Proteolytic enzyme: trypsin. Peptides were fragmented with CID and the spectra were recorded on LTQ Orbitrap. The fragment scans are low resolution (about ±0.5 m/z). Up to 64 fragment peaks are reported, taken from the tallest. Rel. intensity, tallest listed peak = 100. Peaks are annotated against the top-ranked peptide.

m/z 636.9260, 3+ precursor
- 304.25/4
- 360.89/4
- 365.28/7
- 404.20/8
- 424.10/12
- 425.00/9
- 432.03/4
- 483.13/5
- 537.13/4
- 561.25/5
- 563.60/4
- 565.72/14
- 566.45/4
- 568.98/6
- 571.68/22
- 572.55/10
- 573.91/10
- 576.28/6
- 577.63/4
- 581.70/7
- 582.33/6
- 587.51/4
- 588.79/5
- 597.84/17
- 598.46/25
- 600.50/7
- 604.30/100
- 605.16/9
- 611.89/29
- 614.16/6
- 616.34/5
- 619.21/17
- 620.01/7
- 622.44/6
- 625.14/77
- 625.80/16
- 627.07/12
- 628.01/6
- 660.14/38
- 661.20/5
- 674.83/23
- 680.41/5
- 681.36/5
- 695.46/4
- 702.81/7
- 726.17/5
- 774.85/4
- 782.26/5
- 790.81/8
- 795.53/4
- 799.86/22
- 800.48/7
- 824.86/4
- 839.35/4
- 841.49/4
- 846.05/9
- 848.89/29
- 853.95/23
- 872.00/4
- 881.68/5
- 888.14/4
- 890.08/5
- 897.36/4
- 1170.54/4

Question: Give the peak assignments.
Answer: 604.30 = p-H3PO4 3+ | 625.14 = y10 2+ | 660.14 = b6 | 674.83 = y11 2+ | 424.10 = b8 2+ | 846.05 = b8 | 404.20 = y3 | 614.16 = y5-H2O | 576.28 = y10-H3PO4 2+ | 561.25 = b5 | 881.68 = b15 2+ | 483.13 = y8-H3PO4 2+ | 782.26 = y14-H3PO4 2+ | 661.20 = b6 13C | 774.85 = y13 2+ | 360.89 = b3 | 432.03 = b4

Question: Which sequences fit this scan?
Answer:
1. SC[Carbamidomethyl]LAEVSVS[Phospho]S[Phospho]PEVQEK, probability 85%
2. SC[Carbamidomethyl]LAEVS[Phospho]VSS[Phospho]PEVQEK, probability 10%
Positional isomers that this scan does not fully resolve.

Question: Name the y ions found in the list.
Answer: y3, y10, y11 and y13.

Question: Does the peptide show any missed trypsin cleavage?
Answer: It has none.

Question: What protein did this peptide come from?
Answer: Homeobox protein Hox-D10 (Hoxd10, P28359), residues 230 to 245.

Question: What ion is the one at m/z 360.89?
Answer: The peak at m/z 360.89 is b3: the first 3 residues (SCL), charge 1+.